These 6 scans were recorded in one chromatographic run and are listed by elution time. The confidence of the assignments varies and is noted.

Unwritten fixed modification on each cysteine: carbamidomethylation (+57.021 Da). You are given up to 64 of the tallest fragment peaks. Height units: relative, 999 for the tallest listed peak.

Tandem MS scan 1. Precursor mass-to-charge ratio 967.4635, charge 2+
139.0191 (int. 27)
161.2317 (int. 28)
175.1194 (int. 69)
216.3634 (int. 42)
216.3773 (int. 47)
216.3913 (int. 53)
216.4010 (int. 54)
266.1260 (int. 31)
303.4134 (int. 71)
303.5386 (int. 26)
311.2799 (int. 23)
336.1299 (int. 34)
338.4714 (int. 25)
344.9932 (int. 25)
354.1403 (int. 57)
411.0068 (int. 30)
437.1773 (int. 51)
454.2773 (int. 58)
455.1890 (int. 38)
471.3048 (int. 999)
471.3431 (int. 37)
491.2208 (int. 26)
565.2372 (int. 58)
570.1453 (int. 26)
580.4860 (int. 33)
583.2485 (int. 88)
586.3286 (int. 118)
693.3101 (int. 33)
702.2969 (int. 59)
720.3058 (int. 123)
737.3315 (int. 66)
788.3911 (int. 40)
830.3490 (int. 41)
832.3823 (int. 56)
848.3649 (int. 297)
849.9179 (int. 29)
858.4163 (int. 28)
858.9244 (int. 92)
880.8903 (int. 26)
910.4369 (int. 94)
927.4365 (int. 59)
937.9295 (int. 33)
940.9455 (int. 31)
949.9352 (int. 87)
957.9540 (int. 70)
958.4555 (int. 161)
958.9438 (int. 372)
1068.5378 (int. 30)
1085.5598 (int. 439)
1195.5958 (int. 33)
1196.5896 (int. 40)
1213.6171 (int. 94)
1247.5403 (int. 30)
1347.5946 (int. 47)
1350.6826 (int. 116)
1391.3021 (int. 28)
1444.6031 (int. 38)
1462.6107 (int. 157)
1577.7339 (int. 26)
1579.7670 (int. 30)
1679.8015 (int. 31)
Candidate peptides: {"SEHTQHQPTVSDDPKAR with an M+1 precursor": "99%"}
Peak annotations: y1 at 175.12, y4 at 471.30, y5 at 586.33, y7 at 788.39, y10 at 1085.56, y11 at 1213.62, y12 at 1350.68, y15^2 at 858.92, b3 at 354.14, b4 at 455.19, b5 at 583.25, b6 at 720.31, b7 at 848.36, b12 at 1347.59, b13 at 1462.61, y4-17 at 454.28, y10-17 at 1068.54, y11-17 at 1196.59, y15-18^2 at 849.92, b3-18 at 336.13, b4-18 at 437.18, b5-18 at 565.24, b6-18 at 702.30, b7-18 at 830.35, b13-18 at 1444.60, parent-18^2 at 957.95, parent-17^2 at 958.46, QH internal at 266.13

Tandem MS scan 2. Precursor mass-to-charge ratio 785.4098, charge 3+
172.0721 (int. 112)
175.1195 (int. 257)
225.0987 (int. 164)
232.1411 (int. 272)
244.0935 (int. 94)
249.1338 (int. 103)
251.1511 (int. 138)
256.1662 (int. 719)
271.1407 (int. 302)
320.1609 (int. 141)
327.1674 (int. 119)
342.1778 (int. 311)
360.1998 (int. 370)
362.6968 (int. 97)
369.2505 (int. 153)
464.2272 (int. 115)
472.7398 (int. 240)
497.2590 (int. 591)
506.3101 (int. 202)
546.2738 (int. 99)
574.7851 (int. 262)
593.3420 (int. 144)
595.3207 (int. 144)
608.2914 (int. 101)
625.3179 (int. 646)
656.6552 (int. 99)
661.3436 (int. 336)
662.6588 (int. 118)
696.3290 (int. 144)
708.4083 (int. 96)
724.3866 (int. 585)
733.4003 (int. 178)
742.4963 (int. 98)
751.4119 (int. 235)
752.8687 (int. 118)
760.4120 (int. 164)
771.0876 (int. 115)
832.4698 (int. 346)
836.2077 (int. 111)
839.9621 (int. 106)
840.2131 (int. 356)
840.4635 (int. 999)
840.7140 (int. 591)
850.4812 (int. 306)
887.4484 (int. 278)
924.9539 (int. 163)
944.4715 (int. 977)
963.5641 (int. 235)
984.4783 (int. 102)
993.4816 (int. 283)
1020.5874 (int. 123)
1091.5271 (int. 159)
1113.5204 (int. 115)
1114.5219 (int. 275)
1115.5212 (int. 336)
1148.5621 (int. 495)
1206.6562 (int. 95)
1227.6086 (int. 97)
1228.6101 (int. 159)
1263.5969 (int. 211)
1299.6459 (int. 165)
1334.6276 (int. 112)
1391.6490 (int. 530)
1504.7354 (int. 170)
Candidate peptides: {"[Carbamyl]-VIIHSGTVIGADGFGYVQHQGR": "90%"}
Peak annotations: y1 at 175.12, y2 at 232.14, y3 at 360.20, y4 at 497.26, y4^2 at 249.13, y5 at 625.32, y6 at 724.39, y6^2 at 362.70, y7 at 887.45, y8 at 944.47, y8^2 at 472.74, y9^2 at 546.27, y10 at 1148.56, y10^2 at 574.79, y11 at 1263.60, y12 at 1334.63, y13 at 1391.65, y13^2 at 696.33, y14 at 1504.74, y14^2 at 752.87, y18^2 at 924.95, y19^2 at 993.48, y19^3 at 662.66, b2 at 256.17, b3 at 369.25, b4 at 506.31, b5 at 593.34, b7 at 751.41, b8 at 850.48, b9 at 963.56, b10 at 1020.59, b12 at 1206.66, y5-17 at 608.29, y8-17^2 at 464.23, y19-18^2 at 984.48, b7-18 at 733.40, b8-18 at 832.47, HS internal at 225.10, GAD internal at 244.09, IH internal at 251.15, GYV internal at 320.16

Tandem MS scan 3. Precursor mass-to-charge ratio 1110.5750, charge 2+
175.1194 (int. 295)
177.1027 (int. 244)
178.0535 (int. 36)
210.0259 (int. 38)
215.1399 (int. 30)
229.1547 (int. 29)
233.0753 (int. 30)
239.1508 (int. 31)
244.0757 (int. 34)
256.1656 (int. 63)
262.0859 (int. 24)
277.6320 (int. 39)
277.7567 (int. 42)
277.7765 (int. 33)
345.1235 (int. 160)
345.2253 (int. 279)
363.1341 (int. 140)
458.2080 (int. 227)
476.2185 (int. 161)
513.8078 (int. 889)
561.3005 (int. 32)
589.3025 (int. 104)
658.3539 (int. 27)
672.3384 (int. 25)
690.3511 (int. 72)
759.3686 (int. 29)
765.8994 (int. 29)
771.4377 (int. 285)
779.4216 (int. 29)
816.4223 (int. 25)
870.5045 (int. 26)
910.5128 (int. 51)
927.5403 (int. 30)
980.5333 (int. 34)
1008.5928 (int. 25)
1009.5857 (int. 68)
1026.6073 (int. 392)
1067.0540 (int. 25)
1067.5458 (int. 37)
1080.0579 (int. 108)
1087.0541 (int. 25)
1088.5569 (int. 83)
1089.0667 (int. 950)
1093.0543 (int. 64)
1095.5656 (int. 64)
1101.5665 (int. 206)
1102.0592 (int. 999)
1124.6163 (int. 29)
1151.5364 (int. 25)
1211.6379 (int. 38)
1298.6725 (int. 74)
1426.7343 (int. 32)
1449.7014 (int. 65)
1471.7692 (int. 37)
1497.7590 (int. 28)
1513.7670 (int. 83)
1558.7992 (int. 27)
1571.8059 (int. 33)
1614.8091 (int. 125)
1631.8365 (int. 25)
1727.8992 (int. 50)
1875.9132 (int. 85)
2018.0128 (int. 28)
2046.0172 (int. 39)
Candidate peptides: {"[Carbamyl]-SMTLLTSQSSDVRPLSEGIR": "80%", "something unlisted": "20%"}
Peak annotations: y1 at 175.12, y3 at 345.23, y5 at 561.30, y7 at 771.44, y8 at 927.54, y9 at 1026.61, y12^2 at 658.35, y14^2 at 765.90, y15 at 1631.84, y15^2 at 816.42, b2 at 262.09, b3 at 363.13, b4 at 476.22, b5 at 589.30, b6 at 690.35, b13 at 1449.70, b17 at 1875.91, b19 at 2046.02, y8-17 at 910.51, y9-18 at 1008.59, y9-17 at 1009.59, y10-17 at 1124.62, y11-17 at 1211.64, y12-17 at 1298.67, y13-17 at 1426.73, y14-17 at 1513.77, y15-17 at 1614.81, y16-17 at 1727.90, b2-18 at 244.08, b3-18 at 345.12, b4-18 at 458.21, b6-18 at 672.34, b7-18 at 759.37, parent-18^2 at 1101.57, parent-17^2 at 1102.06, TL internal at 215.14

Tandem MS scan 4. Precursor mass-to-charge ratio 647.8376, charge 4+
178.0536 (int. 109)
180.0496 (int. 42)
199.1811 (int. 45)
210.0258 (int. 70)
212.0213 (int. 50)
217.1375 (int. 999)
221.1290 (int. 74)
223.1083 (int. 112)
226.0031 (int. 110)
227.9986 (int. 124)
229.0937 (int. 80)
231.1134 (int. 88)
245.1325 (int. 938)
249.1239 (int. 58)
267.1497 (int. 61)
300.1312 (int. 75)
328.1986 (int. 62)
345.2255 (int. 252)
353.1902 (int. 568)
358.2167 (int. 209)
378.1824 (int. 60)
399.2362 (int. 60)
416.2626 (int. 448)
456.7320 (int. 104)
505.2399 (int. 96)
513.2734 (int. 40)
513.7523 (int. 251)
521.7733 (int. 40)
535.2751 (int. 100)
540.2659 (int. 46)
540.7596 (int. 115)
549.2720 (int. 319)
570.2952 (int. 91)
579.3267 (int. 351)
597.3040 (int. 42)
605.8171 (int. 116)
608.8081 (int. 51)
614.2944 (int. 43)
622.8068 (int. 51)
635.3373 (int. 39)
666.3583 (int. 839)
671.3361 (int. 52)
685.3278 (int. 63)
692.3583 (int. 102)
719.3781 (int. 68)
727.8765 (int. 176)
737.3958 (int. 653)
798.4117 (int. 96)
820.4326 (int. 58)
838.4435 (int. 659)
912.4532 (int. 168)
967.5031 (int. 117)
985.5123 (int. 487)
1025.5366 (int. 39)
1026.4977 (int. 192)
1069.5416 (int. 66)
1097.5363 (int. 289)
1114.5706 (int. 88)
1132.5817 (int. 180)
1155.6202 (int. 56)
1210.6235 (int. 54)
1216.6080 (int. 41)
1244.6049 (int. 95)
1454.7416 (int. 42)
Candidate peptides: {"MLLPTDRNTLNNAFFTASYAGLR with an M+2 precursor": "99%"}
Peak annotations: y3 at 345.23, y4 at 416.26, y5 at 579.33, y6 at 666.36, y7 at 737.40, y8 at 838.44, y9 at 985.51, y10 at 1132.58, b2 at 245.13, b3 at 358.22, b9^2 at 521.77, b10 at 1155.62, b11^2 at 635.34, b12^2 at 692.36, b13 at 1454.74, b13^2 at 727.88, y3-17 at 328.20, y4-17 at 399.24, y7-18 at 719.38, y8-18 at 820.43, y9-18 at 967.50, y10-18 at 1114.57, a2 at 217.14, FT-28 internal at 221.13, NN internal at 229.09, FT-18 internal at 231.11, FT internal at 249.12, NNA internal at 300.13, PTDRNT internal at 685.33

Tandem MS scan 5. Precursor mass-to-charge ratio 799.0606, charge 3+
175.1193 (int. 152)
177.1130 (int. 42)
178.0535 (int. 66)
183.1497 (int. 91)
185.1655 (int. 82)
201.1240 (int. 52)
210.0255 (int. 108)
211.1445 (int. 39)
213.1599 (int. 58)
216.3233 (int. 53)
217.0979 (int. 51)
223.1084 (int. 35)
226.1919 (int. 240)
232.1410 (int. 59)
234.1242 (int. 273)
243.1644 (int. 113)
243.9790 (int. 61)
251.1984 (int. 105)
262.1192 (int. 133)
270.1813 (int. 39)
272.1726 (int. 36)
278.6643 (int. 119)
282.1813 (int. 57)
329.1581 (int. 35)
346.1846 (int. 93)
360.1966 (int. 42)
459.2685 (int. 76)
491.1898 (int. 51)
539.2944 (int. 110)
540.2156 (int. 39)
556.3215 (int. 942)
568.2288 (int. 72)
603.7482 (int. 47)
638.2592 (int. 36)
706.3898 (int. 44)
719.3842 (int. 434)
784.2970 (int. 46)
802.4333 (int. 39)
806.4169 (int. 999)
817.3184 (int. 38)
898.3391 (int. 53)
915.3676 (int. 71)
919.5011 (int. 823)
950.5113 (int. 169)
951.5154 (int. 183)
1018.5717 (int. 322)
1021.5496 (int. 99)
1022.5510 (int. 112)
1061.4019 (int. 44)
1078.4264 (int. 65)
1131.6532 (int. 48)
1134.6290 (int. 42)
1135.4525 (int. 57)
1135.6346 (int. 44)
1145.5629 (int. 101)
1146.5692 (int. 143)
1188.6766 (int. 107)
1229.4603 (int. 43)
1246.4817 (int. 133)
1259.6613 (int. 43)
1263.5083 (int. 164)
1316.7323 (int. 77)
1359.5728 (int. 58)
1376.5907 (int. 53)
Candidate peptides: {"NFGGDFYNYGAGLVLSYPLGNR with an M+1 precursor": "99%"}
Peak annotations: y1 at 175.12, y3 at 346.18, y4 at 459.27, y5 at 556.32, y5^2 at 278.66, y6 at 719.38, y6^2 at 360.20, y7 at 806.42, y8 at 919.50, y9 at 1018.57, y10 at 1131.65, y11 at 1188.68, y13 at 1316.73, b2 at 262.12, b5 at 491.19, b6 at 638.26, b8 at 915.37, b9 at 1078.43, b10 at 1135.45, b12 at 1263.51, b13 at 1376.59, y3-17 at 329.16, y5-17 at 539.29, b7-17 at 784.30, b8-17 at 898.34, b9-17 at 1061.40, b12-17 at 1246.48, b13-17 at 1359.57, a2 at 234.12, PL-28 internal at 183.15, LV-28 internal at 185.17, LS internal at 201.12, PL internal at 211.14, LV internal at 213.16, GLV internal at 270.18

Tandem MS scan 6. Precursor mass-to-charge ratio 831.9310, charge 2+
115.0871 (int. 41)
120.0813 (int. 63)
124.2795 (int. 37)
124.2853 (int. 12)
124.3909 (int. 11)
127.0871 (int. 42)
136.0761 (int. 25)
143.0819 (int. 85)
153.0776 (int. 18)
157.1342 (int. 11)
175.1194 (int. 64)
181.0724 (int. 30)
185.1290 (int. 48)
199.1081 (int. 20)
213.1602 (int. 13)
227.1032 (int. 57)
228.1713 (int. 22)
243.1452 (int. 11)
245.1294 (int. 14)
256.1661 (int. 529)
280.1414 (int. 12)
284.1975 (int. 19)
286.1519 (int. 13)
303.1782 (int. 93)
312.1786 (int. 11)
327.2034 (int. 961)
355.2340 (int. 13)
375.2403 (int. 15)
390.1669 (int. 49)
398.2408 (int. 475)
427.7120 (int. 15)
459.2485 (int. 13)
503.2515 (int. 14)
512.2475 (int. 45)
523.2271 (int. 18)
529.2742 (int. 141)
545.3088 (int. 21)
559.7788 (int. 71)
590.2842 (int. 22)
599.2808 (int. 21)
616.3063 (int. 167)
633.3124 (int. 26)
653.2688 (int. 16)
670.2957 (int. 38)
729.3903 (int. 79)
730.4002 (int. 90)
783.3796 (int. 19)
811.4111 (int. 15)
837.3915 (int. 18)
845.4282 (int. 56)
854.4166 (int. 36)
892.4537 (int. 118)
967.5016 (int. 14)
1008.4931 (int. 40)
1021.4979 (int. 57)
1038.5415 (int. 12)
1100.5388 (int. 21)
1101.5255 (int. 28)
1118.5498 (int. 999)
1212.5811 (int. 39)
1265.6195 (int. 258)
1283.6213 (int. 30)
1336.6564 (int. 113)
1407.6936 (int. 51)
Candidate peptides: {"[Carbamyl]-VIAAFPEYLSPEQR": "90%"}
Peak annotations: y1 at 175.12, y2 at 303.18, y4 at 529.27, y5 at 616.31, y6 at 729.39, y7 at 892.45, y8 at 1021.50, y9 at 1118.55, y9^2 at 559.78, y10 at 1265.62, y10^2 at 633.31, y11 at 1336.66, y12 at 1407.69, b1 at 143.08, b2 at 256.17, b3 at 327.20, b4 at 398.24, b5 at 545.31, y2-17 at 286.15, y4-17 at 512.25, y5-17 at 599.28, y9-18 at 1100.54, y9-17 at 1101.53, a1 at 115.09, a2 at 228.17, IA-28 internal at 157.13, IA internal at 185.13, PE-28 internal at 199.11, PE internal at 227.10, FP internal at 245.13, PEY internal at 390.17, PEYL internal at 503.25, PEYLS internal at 590.28, Imm-F at 120.08, Imm-Y at 136.08

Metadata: Species: Candidatus Nitrospira inopinata. Proteomics of the comammox bacterium Nitrospira inopinata grown on guanidine or ammonium as sole substrate. The design compares protein expression between the two substrate treatments, with replicate cultures. enzyme=trypsin. The fragmentation method was HCD, and the measurements were made on Q Exactive HF.